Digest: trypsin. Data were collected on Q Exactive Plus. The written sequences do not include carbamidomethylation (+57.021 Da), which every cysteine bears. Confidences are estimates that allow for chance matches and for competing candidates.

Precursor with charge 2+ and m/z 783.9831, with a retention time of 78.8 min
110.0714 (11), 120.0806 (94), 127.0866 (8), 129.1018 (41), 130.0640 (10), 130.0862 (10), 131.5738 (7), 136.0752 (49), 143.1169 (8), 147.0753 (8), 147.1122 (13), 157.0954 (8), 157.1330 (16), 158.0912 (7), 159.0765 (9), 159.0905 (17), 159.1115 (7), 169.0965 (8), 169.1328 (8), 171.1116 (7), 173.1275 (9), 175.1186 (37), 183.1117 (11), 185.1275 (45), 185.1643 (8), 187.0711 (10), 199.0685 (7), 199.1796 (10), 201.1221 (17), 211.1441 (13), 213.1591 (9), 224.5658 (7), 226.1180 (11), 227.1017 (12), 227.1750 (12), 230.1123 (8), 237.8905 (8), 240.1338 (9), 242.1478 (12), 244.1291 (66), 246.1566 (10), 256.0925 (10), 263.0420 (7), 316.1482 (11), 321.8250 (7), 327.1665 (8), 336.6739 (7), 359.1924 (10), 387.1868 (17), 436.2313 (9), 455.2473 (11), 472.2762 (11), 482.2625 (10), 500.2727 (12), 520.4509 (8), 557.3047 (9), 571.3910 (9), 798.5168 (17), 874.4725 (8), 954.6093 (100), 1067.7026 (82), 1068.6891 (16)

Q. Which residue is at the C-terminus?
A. It is arginine (R).

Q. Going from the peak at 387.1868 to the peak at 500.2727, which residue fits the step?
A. gap=113.0859; residue=leucine or isoleucine (L/I); residue mass=113.0841

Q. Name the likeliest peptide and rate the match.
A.
#1 LASDILGVNLILVAR (high)

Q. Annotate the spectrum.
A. a2 (157.1330) | y1-17 (158.0912) | y1 (175.1186) | b2 (185.1275) | y2 (246.1566) | internal-SDI (316.1482) | a4 (359.1924) | b4 (387.1868) | a5 (472.2762) | b5-18 (482.2625) | b5 (500.2727) | y5 (571.3910) | y7 (798.5168) | y9 (954.6093) | y10 (1067.7026)

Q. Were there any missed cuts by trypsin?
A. None were missed.

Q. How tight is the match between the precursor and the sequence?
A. The error is +0.7 ppm, given a calculated m/z of 783.9825.

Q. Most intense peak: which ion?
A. It is y9 at m/z 954.6093: the last 9 residues (GVNLILVAR), charge 1+.